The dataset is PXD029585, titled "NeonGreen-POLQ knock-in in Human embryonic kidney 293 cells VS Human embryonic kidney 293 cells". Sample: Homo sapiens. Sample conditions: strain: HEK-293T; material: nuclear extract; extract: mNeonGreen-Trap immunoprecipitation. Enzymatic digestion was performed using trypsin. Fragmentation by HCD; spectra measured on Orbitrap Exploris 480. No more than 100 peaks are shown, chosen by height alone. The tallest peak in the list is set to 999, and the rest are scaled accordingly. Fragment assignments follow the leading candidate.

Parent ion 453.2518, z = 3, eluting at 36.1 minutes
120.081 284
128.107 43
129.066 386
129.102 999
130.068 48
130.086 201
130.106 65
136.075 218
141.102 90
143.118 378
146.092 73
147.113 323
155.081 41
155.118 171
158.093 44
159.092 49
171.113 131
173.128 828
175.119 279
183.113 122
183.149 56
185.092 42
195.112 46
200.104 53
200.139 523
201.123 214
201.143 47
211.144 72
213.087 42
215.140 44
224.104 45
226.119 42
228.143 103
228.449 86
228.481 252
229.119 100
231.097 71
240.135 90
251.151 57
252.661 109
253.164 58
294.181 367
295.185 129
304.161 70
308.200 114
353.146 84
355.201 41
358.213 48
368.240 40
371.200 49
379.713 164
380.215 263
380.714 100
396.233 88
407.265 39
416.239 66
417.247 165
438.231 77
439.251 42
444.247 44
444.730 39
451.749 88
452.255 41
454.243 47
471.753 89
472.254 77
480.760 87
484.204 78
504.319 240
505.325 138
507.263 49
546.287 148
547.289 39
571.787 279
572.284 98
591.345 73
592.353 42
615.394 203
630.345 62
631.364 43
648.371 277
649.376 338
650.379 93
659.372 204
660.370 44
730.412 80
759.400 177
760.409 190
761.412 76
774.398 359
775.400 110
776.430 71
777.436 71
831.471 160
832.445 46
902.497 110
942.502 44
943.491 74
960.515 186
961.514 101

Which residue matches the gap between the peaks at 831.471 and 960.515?
The spacing of 129.044 matches glutamate (E), whose residue mass is 129.043.

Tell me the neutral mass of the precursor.
The m/z less the proton mass (1.00728), all multiplied by 3, is 1356.734 Da.

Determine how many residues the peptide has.
It contains 12 residues.

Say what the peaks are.
147.113 y1; 615.394 y5; 308.200 y5++; 730.412 y6; 831.471 y7; 416.239 y7++; 960.515 y8; 480.760 y8++; 129.102 y1-H2O; 130.086 y1-NH3; 942.502 y8-H2O; 943.491 y8-NH3; 471.753 y8-H2O++; 200.139 a2; 130.106 y1-H2O M+1; 201.143 a2 M+1; 472.254 y8-H2O++ M+1; 961.514 y8 M+1

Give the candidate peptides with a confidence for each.
NIAVETDVRVNK 0.99
Probable second peptide in the scan: TVEEKDLEIER (3+, m/z 454.24): 175.119 y1; 201.123 b2; 304.161 y2; 417.247 y3; 546.287 y4; 659.372 y5; 774.398 y6; 902.497 y7